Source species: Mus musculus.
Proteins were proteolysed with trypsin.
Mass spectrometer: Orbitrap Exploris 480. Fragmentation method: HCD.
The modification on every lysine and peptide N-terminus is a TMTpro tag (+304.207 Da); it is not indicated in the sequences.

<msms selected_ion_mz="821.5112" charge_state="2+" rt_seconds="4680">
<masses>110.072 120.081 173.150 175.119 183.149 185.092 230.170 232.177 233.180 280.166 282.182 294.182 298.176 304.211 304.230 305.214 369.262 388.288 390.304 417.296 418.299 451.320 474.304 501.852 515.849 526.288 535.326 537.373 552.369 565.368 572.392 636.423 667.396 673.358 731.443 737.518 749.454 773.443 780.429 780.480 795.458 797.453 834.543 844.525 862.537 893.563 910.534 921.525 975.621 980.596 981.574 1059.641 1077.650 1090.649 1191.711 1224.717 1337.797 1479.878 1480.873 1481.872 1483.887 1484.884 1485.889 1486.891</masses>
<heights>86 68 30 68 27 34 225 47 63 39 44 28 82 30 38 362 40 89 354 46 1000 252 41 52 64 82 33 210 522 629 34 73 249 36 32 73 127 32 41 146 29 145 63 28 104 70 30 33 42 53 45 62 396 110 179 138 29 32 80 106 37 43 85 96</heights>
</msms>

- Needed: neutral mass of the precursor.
  1641.008 Da, where the mass equals 2 times (m/z − 1.00728).

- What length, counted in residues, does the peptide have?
  Residues: 9.

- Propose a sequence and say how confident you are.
  LFPSLLDTK
Certainty: 0.99
Alternatives: none close

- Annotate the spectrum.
  418.30  b1
565.37  b2
552.37  y2
1077.65  y7
305.21  intact tag
390.30  a1
451.32  y1
667.40  y3
537.37  a2
780.48  y4
1224.72  y8
749.45  b4
1090.65  b7
862.54  b5
526.29  internal-PSLLD
298.18  internal-PSL
893.56  y5
120.08  Imm-F
834.54  a5
1059.64  y7-H2O
980.60  y6
975.62  b6
280.17  internal-PSL-H2O
185.09  internal-PS
731.44  b4-H2O
844.53  b5-H2O

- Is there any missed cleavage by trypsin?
  The peptide contains none.

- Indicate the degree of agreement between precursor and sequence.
  The expected m/z is 821.5072, making the error +4.9 ppm.